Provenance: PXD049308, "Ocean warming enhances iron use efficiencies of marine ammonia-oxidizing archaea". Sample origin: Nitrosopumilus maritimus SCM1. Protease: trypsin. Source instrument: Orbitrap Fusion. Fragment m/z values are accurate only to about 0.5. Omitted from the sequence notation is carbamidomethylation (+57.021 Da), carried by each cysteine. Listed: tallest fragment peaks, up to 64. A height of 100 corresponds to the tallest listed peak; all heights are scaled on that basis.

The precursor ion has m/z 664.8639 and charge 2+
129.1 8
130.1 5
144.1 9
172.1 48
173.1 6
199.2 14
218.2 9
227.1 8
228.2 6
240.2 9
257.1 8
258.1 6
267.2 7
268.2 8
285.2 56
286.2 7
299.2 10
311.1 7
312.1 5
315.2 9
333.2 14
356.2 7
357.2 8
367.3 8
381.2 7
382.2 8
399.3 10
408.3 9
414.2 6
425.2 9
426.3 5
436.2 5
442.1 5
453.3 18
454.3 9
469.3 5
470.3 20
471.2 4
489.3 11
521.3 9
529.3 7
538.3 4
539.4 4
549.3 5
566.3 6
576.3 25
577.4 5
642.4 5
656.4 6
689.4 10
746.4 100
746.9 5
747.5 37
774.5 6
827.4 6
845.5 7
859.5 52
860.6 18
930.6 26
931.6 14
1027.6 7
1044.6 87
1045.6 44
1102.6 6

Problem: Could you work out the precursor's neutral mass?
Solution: It comes to 1327.713 Da, via (m/z − 1.00728) × 2.

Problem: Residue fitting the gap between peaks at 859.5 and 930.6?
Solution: The residue mass of alanine (A) is 71.0, which matches the gap of 71.1.

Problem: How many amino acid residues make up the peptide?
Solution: A total of 14 residues.

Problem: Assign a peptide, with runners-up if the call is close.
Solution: NGINAIGLSGVDAK, 99%

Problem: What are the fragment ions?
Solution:
mz,ion
129.1,y1-H2O
144.1,a2
172.1,b2
218.2,y2
257.1,a3
267.2,b3-H2O
268.2,b3-NH3
285.2,b3
315.2,y3-H2O
333.2,y3
381.2,b4-H2O
382.2,b4-NH3
399.3,b4
453.3,b5-NH3
470.3,b5
471.2,b5 iso1
489.3,y5
566.3,b6-NH3
576.3,y6
577.4,y6 iso1
689.4,y7
746.4,y8
859.5,y9
860.6,y9 iso1
930.6,y10
931.6,y10 iso1
1027.6,y11-NH3
1044.6,y11
1045.6,y11 iso1

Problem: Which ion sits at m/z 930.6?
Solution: m/z 930.6 is assigned as y10, that is, the last 10 residues (AIGLSGVDAK), charge 1+.